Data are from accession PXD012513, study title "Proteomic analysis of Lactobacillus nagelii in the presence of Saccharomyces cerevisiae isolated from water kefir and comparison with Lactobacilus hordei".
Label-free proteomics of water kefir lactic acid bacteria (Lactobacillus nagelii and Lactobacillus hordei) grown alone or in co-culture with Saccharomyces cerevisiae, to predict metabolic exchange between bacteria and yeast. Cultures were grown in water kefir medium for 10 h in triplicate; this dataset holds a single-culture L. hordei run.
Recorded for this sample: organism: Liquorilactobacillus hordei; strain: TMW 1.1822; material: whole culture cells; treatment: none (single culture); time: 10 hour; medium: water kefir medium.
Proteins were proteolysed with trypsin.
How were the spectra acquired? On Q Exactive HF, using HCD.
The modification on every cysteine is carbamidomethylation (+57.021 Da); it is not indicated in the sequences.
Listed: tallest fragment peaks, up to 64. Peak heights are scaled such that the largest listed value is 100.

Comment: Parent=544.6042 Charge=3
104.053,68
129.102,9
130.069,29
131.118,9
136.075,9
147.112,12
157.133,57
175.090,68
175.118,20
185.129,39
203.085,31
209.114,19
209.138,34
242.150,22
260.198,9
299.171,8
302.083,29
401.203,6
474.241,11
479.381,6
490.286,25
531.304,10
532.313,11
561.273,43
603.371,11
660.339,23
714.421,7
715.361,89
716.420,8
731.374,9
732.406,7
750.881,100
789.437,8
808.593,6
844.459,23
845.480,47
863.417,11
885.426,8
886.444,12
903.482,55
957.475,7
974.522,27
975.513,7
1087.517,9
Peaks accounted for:
104.053  imm(M)
175.090  a2+
175.118  y1+
203.085  b2+
660.339  y5+
715.361  y12++
731.374  y6+
750.881  y13++
1087.517  b10+
Peptide call: MASVRPQMADIQER
P(correct): 90%
Mods: none | Formula: C66H114N22O22S2 | Monoisotopic mass: 1630.7919 Da | Precursor error: -0.7 ppm | Matched intensity: 39% | Bond coverage: 6 of 13 | Protein's organism: Liquorilactobacillus hordei | Residues whose order the peaks leave open: S3-M8, I11-E13
Likely co-fragmented peptide: LANGEITEIK (2+), giving y1+ 147.112, b2+ 185.129, y2+ 260.198, b3+ 299.171, y4+ 490.286, y5+ 603.371, y7+ 789.437, y8+ 903.482